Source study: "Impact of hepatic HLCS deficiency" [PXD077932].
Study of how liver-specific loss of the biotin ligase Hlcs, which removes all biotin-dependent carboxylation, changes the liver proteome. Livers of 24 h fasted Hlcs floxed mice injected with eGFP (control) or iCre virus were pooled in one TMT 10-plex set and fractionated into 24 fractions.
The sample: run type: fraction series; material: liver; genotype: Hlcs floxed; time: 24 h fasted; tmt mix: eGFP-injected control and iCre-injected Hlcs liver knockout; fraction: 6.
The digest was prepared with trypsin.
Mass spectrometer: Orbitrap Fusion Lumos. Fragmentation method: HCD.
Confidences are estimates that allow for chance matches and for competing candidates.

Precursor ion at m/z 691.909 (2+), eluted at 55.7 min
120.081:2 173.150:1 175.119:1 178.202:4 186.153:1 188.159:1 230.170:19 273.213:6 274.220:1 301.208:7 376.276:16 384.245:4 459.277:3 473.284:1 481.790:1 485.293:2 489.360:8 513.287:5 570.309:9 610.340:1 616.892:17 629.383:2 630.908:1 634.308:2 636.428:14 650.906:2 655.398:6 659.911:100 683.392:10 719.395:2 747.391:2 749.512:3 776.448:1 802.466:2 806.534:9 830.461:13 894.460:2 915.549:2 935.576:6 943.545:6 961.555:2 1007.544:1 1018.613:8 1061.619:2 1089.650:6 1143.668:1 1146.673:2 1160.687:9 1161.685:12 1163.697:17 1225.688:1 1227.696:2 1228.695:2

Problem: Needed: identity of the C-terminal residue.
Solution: The residue is lysine (K).

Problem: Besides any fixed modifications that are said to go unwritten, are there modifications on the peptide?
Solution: Yes; a TMT 6/10/11-plex tag on the N-terminus, oxidation on M2 and a TMT 6/10/11-plex tag on K8.

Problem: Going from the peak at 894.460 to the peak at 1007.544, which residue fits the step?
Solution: The separation is 113.084, consistent with leucine or isoleucine (L/I) at residue mass 113.084.

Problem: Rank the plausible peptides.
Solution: {"(tmt)-AM(ox)EGIFIK(tmt)": "90%"}

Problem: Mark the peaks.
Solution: Imm-F = 120.081, tag ion = 230.170, a1 = 273.213, b1 = 301.208, y1 = 376.276, b2-CH4SO = 384.245, y2 = 489.360, b3-CH4SO = 513.287, b4-CH4SO = 570.309, b4 = 634.308, y3 = 636.428, parent-CH4SO^2 = 659.911, parent-NH3^2 = 683.392, a5 = 719.395, b5 = 747.391, y4 = 749.512, y5 = 806.534, b6-CH4SO = 830.461, b6 = 894.460, y6 = 935.576, b7-CH4SO = 943.545, b7 = 1007.544, y7-CH4SO = 1018.613

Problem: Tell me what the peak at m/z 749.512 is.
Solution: Ion y4 is the peak at m/z 749.512: the last 4 residues (IFIK), charge 1+.